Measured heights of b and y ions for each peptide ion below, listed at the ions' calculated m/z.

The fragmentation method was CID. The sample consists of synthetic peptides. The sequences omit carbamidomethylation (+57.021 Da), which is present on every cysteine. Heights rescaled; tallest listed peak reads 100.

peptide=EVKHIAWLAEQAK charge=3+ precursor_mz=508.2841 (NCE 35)
147.1128 1 y_1
179.1103 1 b_3^2
218.1499 2 y_2
229.1183 1 b_2
273.6477 3 y_5^2
304.1818 1 b_5^2
330.1898 7 y_6^2
339.7003 7 b_6^2
346.2085 5 y_3
357.2133 2 b_3
423.2294 38 y_7^2
432.7400 8 b_7^2
458.7480 15 y_8^2
475.2511 29 y_4
489.2820 30 b_8^2
494.2722 7 b_4
524.8005 3 b_9^2
546.2882 100 y_5
583.8195 2 y_10^2
589.3218 13 b_10^2
607.3562 3 b_5
647.8669 8 y_11^2
653.3511 5 b_11^2
659.3723 49 y_6
678.3933 9 b_6
688.8697 4 b_12^2
697.4012 3 y_12^2
845.4516 48 y_7
864.4727 2 b_7
916.4887 4 y_8
1029.5728 1 y_9
1048.5939 1 b_9
1166.6317 1 y_10

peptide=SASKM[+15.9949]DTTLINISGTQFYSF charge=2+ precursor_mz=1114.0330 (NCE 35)
374.2034 1 b_4
416.1816 2 y_3
521.2388 4 b_5
532.7682 1 b_10^2
563.2500 4 y_4
636.2657 4 b_6
646.3317 1 b_12^2
691.3086 5 y_5
718.3585 1 b_14^2
737.3134 6 b_7
768.8823 2 b_15^2
792.3563 3 y_6
832.9116 2 b_16^2
838.3611 8 b_8
849.3777 7 y_7
906.4459 14 b_17^2
936.4098 48 y_8
951.4452 24 b_9
987.9775 20 b_18^2
991.4824 4 y_17^2
1031.4935 16 b_19^2
1034.9984 7 y_18^2
1049.4939 21 y_9
1064.5293 100 b_10
1070.5170 5 y_19^2
1163.5367 63 y_10
1178.5721 16 b_11
1276.6208 21 y_11
1291.6562 61 b_12
1378.6882 20 b_13
1389.7048 9 y_12
1435.7097 3 b_14
1490.7526 5 y_13
1536.7574 8 b_15
1591.8003 3 y_14
1664.8159 8 b_16
1706.8271 1 y_15
1811.8844 4 b_17

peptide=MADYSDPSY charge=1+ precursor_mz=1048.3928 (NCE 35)
318.1118 7 b_3
366.1660 28 y_3
481.1751 30 b_4
481.1929 30 y_4
568.2072 11 b_5
568.2249 11 y_5
683.2341 100 b_6
731.2883 7 y_6
780.2869 5 b_7
846.3152 10 y_7
867.3189 31 b_8
917.3523 1 y_8

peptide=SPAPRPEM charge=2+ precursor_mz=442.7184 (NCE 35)
150.0583 4 y_1
185.0921 24 b_2
256.1292 36 b_3
279.1009 1 y_2
303.6715 1 b_6^2
315.1574 7 y_5^2
350.6760 36 y_6^2
353.1819 1 b_4
368.1928 5 b_7^2
376.1537 4 y_3
399.2024 42 y_7^2
509.2831 4 b_5
532.2548 5 y_4
606.3358 1 b_6
629.3076 100 y_5
700.3447 38 y_6
735.3784 6 b_7
797.3975 1 y_7

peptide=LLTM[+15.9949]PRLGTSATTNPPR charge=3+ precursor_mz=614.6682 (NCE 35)
175.1190 1 y_1
185.1159 1 y_3^2
227.1754 7 b_2
242.1373 2 y_4^2
272.1717 2 y_2
292.6612 2 y_5^2
328.2231 5 b_3
343.1850 3 y_6^2
369.2245 37 y_3
378.7036 2 y_7^2
422.2196 2 y_8^2
475.2585 7 b_4
483.2674 21 y_4
500.2864 5 b_9^2
501.2542 2 y_10^2
543.8024 6 b_10^2
557.7962 8 y_11^2
572.3112 1 b_5
579.3210 19 b_11^2
584.3151 22 y_5
629.8448 8 b_12^2
680.3687 7 b_13^2
684.3731 47 y_13^2
685.3628 28 y_6
728.4124 22 b_6
737.3901 23 b_14^2
756.3999 11 y_7
757.8908 9 y_14^2
808.4147 100 y_15^2
834.4429 2 b_16^2
841.4964 2 b_7
843.4319 5 y_8
864.9567 3 y_16^2
898.5179 2 b_8
944.4796 1 y_9
999.5656 4 b_9
1001.5010 2 y_10
1086.5975 1 b_10
1114.5851 1 y_11
1157.6348 3 b_11
1258.6824 1 b_12
1359.7301 1 b_13
1473.7729 1 b_14

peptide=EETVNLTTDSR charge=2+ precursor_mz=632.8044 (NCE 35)
259.0925 5 b_2
262.1510 13 y_2
360.1401 2 b_3
377.1779 12 y_3
453.2380 2 y_8^2
459.2086 5 b_4
478.2256 37 y_4
503.7618 16 y_9^2
568.2831 3 y_10^2
573.2515 4 b_5
579.2733 100 y_5
686.3356 10 b_6
692.3574 33 y_6
787.3832 4 b_7
806.4003 95 y_7
888.4309 4 b_8
905.4687 11 y_8
1003.4578 7 b_9
1006.5164 19 y_9
1090.4899 1 b_10
1135.5590 1 y_10

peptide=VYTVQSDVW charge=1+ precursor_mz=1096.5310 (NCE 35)
304.1656 1 y_2
364.1867 2 b_3
419.1925 1 y_3
463.2551 3 b_4
506.2245 1 y_4
591.3137 9 b_5
634.2831 11 y_5
678.3457 3 b_6
733.3515 5 y_6
793.3727 37 b_7
834.3992 4 y_7
892.4411 100 b_8
997.4625 1 y_8

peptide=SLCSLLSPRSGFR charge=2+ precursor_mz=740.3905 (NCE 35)
322.1874 10 y_2
360.2010 17 y_6^2
361.1540 60 b_3
379.2088 16 y_3
403.7170 25 y_7^2
448.1860 30 b_4
460.2591 18 y_8^2
466.2408 76 y_4
516.8011 29 y_9^2
551.2897 14 b_10^2
560.3171 55 y_10^2
561.2701 37 b_5
622.3420 21 y_5
640.3324 54 y_11^2
653.3347 5 b_12^2
674.3542 18 b_6
696.8745 35 y_12^2
719.3947 100 y_6
761.3862 12 b_7
806.4268 53 y_7
858.4390 5 b_8
919.5108 34 y_8
1014.5401 47 b_9
1032.5948 19 y_9
1101.5721 19 b_10
1119.6270 14 y_10
1158.5936 9 b_11
1279.6576 7 y_11
1305.6620 86 b_12
1392.7416 1 y_12

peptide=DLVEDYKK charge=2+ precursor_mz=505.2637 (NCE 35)
147.1128 1 y_1
229.1183 50 b_2
275.2078 2 y_2
277.1526 1 y_4^2
328.1867 13 b_3
391.2082 41 y_6^2
438.2711 19 y_3
447.7502 44 y_7^2
457.2293 3 b_4
553.2980 23 y_4
572.2562 5 b_5
682.3406 93 y_5
735.3196 6 b_6
781.4091 100 y_6
863.4146 1 b_7
894.4931 1 y_7

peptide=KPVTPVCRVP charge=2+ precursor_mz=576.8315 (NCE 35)
215.1390 1 y_2
226.1550 12 b_2
262.1656 3 b_5^2
325.2234 9 b_3
364.1996 9 y_6^2
371.2401 3 y_3
414.7234 13 y_7^2
426.2711 24 b_4
464.2577 4 y_8^2
469.7657 9 b_8^2
512.7841 56 y_9^2
519.2999 50 b_9^2
523.3239 39 b_5
531.2708 13 y_4
622.3923 3 b_6
630.3392 3 y_5
727.3920 100 y_6
782.4229 4 b_7
828.4396 67 y_7
927.5081 30 y_8
938.5240 2 b_8
1024.5608 42 y_9
1037.5924 3 b_9

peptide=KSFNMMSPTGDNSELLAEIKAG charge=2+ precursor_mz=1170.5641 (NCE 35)
363.2027 1 b_3
388.2554 6 y_4
477.2456 3 b_4
517.2980 5 y_5
588.3351 10 y_6
608.2861 7 b_5
630.3275 2 y_12^2
699.2949 2 b_13^2
701.4192 11 y_7
709.3621 1 y_14^2
739.3266 24 b_6
801.4045 2 y_16^2
814.5033 9 y_8
820.3582 5 b_15^2
826.3586 38 b_7
876.9002 5 b_16^2
912.4188 11 b_17^2
923.4114 4 b_8
932.4449 5 y_18^2
943.5459 4 y_9
976.9401 22 b_18^2
989.4664 2 y_19^2
1024.4591 22 b_9
1030.5779 4 y_10
1033.4821 15 b_19^2
1063.0006 1 y_20^2
1081.4805 5 b_10
1097.5295 8 b_20^2
1106.5166 23 y_21^2
1133.0481 100 b_21^2
1144.6208 33 y_11
1196.5074 35 b_11
1259.6478 3 y_12
1310.5504 6 b_12
1316.6692 11 y_13
1397.5824 4 b_13
1417.7169 4 y_14
1514.7697 55 y_15
1526.6250 17 b_14
1601.8018 43 y_16
1639.7091 16 b_15
1732.8422 13 y_17
1752.7931 25 b_16
1823.8302 20 b_17
1863.8827 5 y_18
1952.8728 26 b_18
1977.9257 2 y_19